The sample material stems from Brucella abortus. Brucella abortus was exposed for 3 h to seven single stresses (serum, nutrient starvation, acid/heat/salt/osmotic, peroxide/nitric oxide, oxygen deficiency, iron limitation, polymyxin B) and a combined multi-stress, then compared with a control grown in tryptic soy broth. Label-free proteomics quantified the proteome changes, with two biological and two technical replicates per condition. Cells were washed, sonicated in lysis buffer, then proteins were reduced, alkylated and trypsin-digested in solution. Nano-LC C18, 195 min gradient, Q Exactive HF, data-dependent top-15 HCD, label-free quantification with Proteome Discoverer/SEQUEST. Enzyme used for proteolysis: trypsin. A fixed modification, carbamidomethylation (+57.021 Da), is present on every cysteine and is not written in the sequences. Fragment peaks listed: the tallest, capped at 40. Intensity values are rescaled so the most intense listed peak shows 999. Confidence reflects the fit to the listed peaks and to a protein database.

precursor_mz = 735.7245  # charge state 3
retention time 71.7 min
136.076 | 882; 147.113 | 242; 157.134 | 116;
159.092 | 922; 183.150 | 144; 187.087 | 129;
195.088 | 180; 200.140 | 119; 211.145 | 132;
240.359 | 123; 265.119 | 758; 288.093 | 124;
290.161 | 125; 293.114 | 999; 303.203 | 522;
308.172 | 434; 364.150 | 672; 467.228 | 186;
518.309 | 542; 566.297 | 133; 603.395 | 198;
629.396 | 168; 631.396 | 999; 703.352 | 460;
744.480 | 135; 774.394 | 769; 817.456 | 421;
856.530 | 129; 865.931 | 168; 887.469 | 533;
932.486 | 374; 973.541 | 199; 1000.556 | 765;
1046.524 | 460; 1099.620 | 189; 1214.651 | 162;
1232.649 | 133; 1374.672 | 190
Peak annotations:
147.113	y1
159.092	W immonium
183.150	int(LP-CO)
195.088	b2
211.145	int(LP)
290.161	b3-H2O
303.203	y3
308.172	b3
518.309	b5
603.395	a6
629.396	y6
631.396	b6
744.480	b7
817.456	y8
932.486	y9
973.541	b10
1046.524	y10
Best match: HGLPLILGGDWNDGMNLVGVK
Confidence: 99%
Mods: none
Calculated monoisotopic mass: 2204.1412 Da
Error: +4.7 ppm
Matched intensity: 44%
Backbone bonds with an ion: 12 of 20
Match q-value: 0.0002
Source protein: Cyclic beta 1-2 glucan synthetase (BruAb1_0108, Q57FR0)
Protein positions: 2543-2563
Taxon: Brucella abortus
Measured neutral mass: 2204.152 Da
Residues whose order the peaks leave open: H1-G2, P4-L5, G8-D10, G14-M15, N16-V18, G19-V20
Likely co-fragmented peptide: YEAIADGLCDVLLAHVYER [z=3] - b2 293.114, b3 364.150, y3 467.228, y4 566.297, y5 703.352, y6 774.394, y7 887.469, y8 1000.556, y9 1099.620, y10 1214.651